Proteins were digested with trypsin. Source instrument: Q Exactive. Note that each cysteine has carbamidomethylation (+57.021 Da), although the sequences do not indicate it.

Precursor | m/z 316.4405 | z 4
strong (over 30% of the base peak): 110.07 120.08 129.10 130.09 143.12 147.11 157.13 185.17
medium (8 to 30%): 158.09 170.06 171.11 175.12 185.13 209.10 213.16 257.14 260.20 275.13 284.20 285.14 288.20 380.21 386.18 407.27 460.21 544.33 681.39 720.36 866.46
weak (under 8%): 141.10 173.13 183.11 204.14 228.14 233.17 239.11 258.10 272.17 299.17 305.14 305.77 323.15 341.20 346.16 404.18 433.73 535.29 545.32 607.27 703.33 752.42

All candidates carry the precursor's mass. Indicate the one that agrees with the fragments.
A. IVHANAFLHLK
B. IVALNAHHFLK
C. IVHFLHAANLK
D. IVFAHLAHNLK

B
Matched fragment ions of the b and y series: 4 for A, 12 for B, 3 for C and 3 for D.

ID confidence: 0.99
Interpreted peaks: 110.07 is Imm-H, 120.08 is Imm-F, 129.10 is y1-H2O, 130.09 is y1-NH3, 143.12 is internal-VA-CO, 147.11 is y1, 157.13 is internal-AL-CO, 171.11 is internal-VA, 185.13 is internal-AL, 185.17 is a2, 204.14 is y3++, 209.10 is internal-AH, 213.16 is b2, 228.14 is internal-LN, 257.14 is internal-HF-CO, 260.20 is y2, 275.13 is internal-HH, 284.20 is b3, 285.14 is internal-HF, 299.17 is internal-ALN, 323.15 is internal-NAH, 341.20 is y5++, 346.16 is internal-AHH, 407.27 is y3, 433.73 is y7++, 460.21 is internal-NAHH, 544.33 is y4, 681.39 is y5, 752.42 is y6, 866.46 is y7